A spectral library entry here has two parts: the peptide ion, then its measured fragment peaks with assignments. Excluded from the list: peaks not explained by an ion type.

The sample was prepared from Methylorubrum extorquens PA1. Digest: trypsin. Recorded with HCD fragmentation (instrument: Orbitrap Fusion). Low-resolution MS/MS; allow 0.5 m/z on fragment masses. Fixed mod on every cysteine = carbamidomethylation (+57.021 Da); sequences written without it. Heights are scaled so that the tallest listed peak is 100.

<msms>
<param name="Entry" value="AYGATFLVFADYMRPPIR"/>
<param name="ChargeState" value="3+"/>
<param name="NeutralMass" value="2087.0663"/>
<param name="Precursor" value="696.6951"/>
<x>863.7 927.5 683.0 739.7 136.2 813.1 207.1 292.1 235.1 467.0 482.3 633.6 559.9 1101.5 175.2 899.0</x>
<RelativeIntensity>100 82 73 63 63 60 58 48 38 28 19 16 14 12 11 11</RelativeIntensity>
<ion>"y14++" "y16++" "y11++" "y12++" "immonium Y" "y13++" "a2" "b3" "b2" "y7++" "y4" "y10++" "y9++" "y9-NH3" "y1" "y15++"</ion>
</msms>
Estimated confidence: high

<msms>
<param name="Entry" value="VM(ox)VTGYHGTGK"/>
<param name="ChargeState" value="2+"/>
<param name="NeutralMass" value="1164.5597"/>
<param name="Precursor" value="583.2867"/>
<x>574.7 247.1 919.5 820.5 129.2 920.5 362.2 719.5 219.2 821.5</x>
<RelativeIntensity>100 98 92 80 76 45 41 37 36 33</RelativeIntensity>
<ion>"precursor-H2O++" "b2" "y9" "y8" "y1-H2O" "y9 isotope" "y4" "y7" "a2" "y8 isotope"</ion>
</msms>
Estimated confidence: high